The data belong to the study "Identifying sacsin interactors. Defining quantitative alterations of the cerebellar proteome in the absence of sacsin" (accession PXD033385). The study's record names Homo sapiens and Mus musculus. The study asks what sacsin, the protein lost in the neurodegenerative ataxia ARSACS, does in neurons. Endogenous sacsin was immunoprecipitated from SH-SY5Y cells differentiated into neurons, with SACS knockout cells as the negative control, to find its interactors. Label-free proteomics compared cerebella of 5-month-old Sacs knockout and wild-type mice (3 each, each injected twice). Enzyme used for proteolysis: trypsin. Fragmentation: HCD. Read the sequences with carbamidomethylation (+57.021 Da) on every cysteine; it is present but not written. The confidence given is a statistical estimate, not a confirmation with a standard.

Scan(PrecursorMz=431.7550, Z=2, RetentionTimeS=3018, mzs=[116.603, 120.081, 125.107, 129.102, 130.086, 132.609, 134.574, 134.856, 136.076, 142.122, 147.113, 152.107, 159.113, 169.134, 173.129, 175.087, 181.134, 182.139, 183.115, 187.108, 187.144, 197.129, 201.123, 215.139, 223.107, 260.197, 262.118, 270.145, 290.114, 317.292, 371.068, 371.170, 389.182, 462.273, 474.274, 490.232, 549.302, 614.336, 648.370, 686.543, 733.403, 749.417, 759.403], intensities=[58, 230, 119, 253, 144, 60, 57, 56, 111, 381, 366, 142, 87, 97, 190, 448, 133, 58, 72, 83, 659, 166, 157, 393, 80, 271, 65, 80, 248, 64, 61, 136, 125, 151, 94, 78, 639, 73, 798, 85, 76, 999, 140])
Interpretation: LTVSW[Oxidation]LK (confidence 0.90)
Molecular formula: C41H67N9O11
Precursor mass error: -0.6 ppm
Order taken from the database: none
Interpreted peaks: y1-H2O 129.102, y1-NH3 130.086, y1 147.113, int. VS-CO 159.113, int. TV-CO 173.129, int. VS 187.108, a2 187.144, b2-H2O 197.129, int. TV 201.123, b2 215.139, y2 260.197, int. SW[Oxidation]-CO 262.118, int. SW[Oxidation] 290.114, int. VSW[Oxidation]-H2O 371.170, int. VSW[Oxidation] 389.182, y3 462.273, int. TVSW[Oxidation] 490.232, y4 549.302, y5 648.370, y6 749.417